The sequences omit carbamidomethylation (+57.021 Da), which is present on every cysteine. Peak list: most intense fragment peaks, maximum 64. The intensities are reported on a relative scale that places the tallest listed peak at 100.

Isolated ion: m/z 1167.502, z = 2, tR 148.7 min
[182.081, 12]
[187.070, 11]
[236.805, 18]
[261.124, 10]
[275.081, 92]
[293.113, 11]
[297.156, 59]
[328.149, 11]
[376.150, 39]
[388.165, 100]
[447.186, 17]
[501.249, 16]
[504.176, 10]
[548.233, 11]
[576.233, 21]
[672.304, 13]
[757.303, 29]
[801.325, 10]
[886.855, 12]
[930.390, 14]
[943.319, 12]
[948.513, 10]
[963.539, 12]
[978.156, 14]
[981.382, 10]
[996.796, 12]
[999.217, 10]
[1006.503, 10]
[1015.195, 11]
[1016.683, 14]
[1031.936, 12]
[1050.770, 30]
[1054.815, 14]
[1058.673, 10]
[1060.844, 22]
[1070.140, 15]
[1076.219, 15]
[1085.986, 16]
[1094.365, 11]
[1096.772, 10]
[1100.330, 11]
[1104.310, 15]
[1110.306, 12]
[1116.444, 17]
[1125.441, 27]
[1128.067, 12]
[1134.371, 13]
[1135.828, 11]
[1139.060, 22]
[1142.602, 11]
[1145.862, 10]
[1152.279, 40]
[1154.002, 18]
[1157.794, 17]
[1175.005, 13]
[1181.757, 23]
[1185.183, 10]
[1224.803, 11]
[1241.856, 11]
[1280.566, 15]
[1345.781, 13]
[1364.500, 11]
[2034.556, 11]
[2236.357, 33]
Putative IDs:
1) [Carbamyl]-ACLLPETVNMEEFPYDAEY (0.40)
Measured neutral mass: 2332.989 Da
Peak annotations: {"182.081": "y1", "275.081": "b2", "293.113": "y2-H2O", "328.149": "int. PET", "376.150": "int. PYD", "388.165": "b3", "447.186": "int. PYDA", "501.249": "b4", "504.176": "int. NMEE", "576.233": "int. PYDAE", "672.304": "int. PETVNM", "757.303": "y6"}

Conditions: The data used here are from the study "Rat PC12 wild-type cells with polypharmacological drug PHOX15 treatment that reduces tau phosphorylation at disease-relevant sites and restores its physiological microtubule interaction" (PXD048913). This sample is of Rattus norvegicus origin. The protein sample was treated with trypsin for digestion. Instrument used: Q Exactive.